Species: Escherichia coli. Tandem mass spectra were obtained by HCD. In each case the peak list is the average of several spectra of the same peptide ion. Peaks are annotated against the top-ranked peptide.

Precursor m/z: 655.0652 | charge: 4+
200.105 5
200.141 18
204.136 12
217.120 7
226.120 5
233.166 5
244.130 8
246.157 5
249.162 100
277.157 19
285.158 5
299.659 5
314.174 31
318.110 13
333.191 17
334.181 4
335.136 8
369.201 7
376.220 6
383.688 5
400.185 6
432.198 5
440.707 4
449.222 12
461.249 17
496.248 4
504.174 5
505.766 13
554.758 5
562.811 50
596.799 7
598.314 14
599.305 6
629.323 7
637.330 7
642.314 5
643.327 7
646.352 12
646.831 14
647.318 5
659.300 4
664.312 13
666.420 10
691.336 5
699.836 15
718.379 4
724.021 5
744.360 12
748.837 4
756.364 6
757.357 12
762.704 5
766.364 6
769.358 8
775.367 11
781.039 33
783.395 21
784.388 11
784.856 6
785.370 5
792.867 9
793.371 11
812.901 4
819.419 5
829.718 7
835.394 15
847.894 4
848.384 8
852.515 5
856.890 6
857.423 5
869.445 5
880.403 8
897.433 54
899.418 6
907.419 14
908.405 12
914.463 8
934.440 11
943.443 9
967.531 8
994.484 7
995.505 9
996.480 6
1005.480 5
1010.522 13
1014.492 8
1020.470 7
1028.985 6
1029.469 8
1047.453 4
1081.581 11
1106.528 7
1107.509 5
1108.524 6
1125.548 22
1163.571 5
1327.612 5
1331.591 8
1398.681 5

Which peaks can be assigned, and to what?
{"a(2)": 249.162, "y(8)": 897.433, "y(21)^3": 781.039, "y(10)": 1125.548, "y(7)": 783.395, "b(2)": 277.157, "y(4)": 461.249, "y(3)": 333.191, "y(22)^3": 835.394, "y(12)^2": 699.836, "y(5)": 598.314, "y(16)^2": 907.419, "y(9)^2": 505.766, "y(11)^2": 664.312, "y(9)": 1010.522, "int(W(ox)D)": 318.110, "y(8)^2": 449.222, "y(13)^2": 757.357, "y(14)^2 13C": 793.371, "y(7) 13C": 784.388, "y(14)^2": 792.867, "int(YGN)": 335.136, "y(15)-NH3^2": 848.384, "y(8)-NH3": 880.403, "int(DK)": 244.130, "y(6)-H2O": 637.330, "y(18)-NH3^2": 1020.470, "y(7)-NH3": 766.364, "int(GNLD)": 400.185, "y(10)-NH3": 1108.524, "y(18)^2": 1028.985, "y(15)^2": 856.890, "y(2)": 246.157, "y(5)^2": 299.659, "int(GNL)": 285.158, "int(DAW(ox)D)": 504.174, "y(11)": 1327.612, "y(7)-NH3^2": 383.688, "y(19)^3": 724.021, "y(12)": 1398.681, "y(10)-NH3^2": 554.758, "y(5)^3": 200.105, "y(8)-NH3^2": 440.707, "b(6)-NH3": 659.300, "b(3)": 334.181, "y(15)-H2O^2": 847.894, "y(13)-NH3^2": 748.837}

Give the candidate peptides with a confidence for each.
LYGNLDKTQADAW(ox)DINQGHQSAR (99%)

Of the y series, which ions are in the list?
y2, y3, y4, y5, y7, y8, y9, y10, y11, y12, y13, y14, y15, y16, y18, y19, y21 and y22.

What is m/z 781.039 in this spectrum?
It is y(21)^3 at m/z 781.039: the last 21 residues (GNLDKTQADAWDINQGHQSAR), charge 3+.

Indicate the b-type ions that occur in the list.
b2 and b3.